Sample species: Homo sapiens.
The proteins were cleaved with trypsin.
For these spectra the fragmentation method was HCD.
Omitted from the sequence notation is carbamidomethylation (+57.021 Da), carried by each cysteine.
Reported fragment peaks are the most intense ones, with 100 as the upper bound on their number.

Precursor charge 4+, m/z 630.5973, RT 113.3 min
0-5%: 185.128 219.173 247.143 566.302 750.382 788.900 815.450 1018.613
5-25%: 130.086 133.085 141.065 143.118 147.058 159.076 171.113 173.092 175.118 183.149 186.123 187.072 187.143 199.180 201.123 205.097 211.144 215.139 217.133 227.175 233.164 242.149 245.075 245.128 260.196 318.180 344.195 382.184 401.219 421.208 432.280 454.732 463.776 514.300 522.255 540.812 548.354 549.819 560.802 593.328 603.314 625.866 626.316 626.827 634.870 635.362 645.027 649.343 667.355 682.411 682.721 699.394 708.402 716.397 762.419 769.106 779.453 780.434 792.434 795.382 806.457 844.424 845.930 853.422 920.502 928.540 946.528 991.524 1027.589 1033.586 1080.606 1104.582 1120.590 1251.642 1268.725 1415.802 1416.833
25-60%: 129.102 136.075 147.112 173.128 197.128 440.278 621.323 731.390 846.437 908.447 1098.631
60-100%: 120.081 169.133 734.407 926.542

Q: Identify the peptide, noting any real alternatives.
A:
1. (carb)-KYETVIMPVFGIATPFHIATIK (high)

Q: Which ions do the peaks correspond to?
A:
- imm(F), 120.081
- y1-H2O, 129.102
- y1-NH3, 130.086
- imm(Y), 136.075
- y1, 147.112
- internal GIA, 242.149
- y2, 260.196
- internal FGI, 318.180
- internal PVF, 344.195
- internal PFH, 382.184
- internal PVFG, 401.219
- y4, 432.280
- b7++, 454.732
- y8++, 463.776
- y9++, 514.300
- y10-H2O++, 540.812
- y10++, 549.819
- y12-H2O++, 625.866
- b10++, 626.316
- y12++, 634.870
- internal PFHIAT, 667.355
- y6, 682.411
- y13-H2O++, 699.394
- y13++, 708.402
- b14-NH3++, 788.900
- y15++, 806.457
- b7, 908.447
- y8, 926.542
- y17++, 928.540
- y9, 1027.589
- y10-H2O, 1080.606
- y10, 1098.631
- b9, 1104.582
- b10, 1251.642
- y12, 1268.725
- y13, 1415.802

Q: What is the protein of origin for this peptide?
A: FACT complex subunit SPT16 (SUPT16H, Q9Y5B9), residues 534 to 555.

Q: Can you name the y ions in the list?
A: y1, y2, y4, y6, y8, y9, y10, y12, y13, y15 and y17.

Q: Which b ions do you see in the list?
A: b7, b9 and b10.